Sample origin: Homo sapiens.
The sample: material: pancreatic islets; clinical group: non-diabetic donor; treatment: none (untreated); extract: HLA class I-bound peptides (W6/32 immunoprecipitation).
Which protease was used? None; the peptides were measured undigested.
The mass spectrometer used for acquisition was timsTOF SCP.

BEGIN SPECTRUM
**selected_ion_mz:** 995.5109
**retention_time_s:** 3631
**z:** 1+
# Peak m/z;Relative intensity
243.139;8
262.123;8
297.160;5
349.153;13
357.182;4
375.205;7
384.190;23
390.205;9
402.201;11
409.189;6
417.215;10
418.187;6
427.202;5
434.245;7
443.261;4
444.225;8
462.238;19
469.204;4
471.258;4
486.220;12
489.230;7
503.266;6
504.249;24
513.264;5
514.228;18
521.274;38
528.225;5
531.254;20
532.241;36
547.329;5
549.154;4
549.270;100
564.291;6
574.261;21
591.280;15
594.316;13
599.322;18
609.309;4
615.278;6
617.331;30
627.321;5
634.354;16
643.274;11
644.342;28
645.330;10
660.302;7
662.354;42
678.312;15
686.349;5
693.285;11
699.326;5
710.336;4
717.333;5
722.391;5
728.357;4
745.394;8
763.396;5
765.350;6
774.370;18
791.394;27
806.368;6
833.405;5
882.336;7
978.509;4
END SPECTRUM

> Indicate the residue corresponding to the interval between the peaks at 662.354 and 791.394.
The spacing comes out at 129.040. That corresponds to glutamate (E), residue mass 129.043.

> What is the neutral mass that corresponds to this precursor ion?
Subtract 1.00728 from the m/z and multiply the result by 1: 994.504 Da.

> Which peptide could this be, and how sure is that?
* SLSNFIESV: 99%

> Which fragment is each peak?
243.139 int IE
262.123 int NF
349.153 int SNF
375.205 int NFI
384.190 b4-H2O
390.205 int FIE
402.201 b4
462.238 int LSNF
504.249 int NFIE
521.274 a5
531.254 b5-H2O
532.241 b5-NH3
549.270 b5
594.316 y5
634.354 a6
644.342 b6-H2O
645.330 b6-NH3
662.354 b6
763.396 a7
774.370 b7-NH3
791.394 b7

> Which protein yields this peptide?
RNA-binding protein 12B (RBM12B, Q8IXT5), residues 105 to 113.

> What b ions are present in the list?
b4, b5, b6 and b7.

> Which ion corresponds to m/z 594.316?
What appears at m/z 594.316 is y5, namely the last 5 residues (FIESV), charge 1+.

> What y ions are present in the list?
y5.